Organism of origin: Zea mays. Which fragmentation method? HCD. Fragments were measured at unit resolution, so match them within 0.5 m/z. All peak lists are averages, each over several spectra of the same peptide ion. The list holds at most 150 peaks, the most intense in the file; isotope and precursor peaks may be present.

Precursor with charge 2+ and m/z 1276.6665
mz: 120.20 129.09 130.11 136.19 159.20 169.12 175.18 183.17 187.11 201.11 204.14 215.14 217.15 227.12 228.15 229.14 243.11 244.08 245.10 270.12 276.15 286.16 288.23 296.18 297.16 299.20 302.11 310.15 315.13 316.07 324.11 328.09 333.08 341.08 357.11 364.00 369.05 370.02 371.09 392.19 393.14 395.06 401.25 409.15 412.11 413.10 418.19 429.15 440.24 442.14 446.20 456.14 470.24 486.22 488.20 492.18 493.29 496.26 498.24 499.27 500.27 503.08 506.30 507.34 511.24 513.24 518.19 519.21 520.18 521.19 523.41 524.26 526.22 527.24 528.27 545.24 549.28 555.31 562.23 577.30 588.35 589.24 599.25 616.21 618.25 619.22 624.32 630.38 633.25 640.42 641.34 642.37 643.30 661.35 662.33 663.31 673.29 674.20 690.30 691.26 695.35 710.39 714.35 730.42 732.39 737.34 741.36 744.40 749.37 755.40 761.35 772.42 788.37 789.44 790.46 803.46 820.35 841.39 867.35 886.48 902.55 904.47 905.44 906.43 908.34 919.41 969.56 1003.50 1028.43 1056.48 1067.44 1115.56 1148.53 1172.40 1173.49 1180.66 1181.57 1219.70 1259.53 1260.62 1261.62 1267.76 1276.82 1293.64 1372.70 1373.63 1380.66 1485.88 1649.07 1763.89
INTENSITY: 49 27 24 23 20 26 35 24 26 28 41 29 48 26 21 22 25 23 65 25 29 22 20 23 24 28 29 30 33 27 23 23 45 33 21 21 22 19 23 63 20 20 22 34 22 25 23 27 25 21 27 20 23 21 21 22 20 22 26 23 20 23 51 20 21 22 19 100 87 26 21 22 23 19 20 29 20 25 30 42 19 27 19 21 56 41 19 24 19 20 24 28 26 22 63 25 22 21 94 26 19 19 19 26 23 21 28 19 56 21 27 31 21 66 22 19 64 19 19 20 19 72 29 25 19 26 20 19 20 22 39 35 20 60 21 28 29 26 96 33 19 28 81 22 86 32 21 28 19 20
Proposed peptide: PFFQGLVDYIISGPVVAMVWEGK
Confidence: very strong
Runners-up: none close
PTMs: none; Calculated mass: 2551.3185 Da; Intensity explained: 42%; Backbone bonds with an ion: 18 of 22; Organism: Zea mays
Assignments: 120.20 (Imm-F); 129.09 (y1-H2O); 159.20 (Imm-W); 187.11 (y2-NH3); 204.14 (y2); 217.15 (a2); 227.12 (b2-H2O); 245.10 (b2); 315.13 (y3-H2O); 333.08 (y3); 392.19 (b3); 393.14 (b3 isotope); 492.18 (a4); 519.21 (y4); 549.28 (a5); 577.30 (b5); 618.25 (y5); 630.38 (y12 2+); 662.33 (a6); 673.29 (b6-NH3); 690.30 (b6); 691.26 (b6 isotope); 749.37 (y6); 761.35 (a7); 772.42 (b7-NH3); 789.44 (b7); 790.46 (b7 isotope); 820.35 (y7); 886.48 (b8-H2O); 904.47 (b8); 905.44 (b8 isotope); 919.41 (y8); 1067.44 (b9); 1115.56 (y10); 1172.40 (y11); 1173.49 (y11 isotope); 1180.66 (b10); 1259.53 (y12); 1260.62 (y12 isotope); 1267.76 (precursor-H2O 2+); 1293.64 (b11); 1372.70 (y13); 1373.63 (y13 isotope); 1380.66 (b12); 1485.88 (y14); 1763.89 (y16)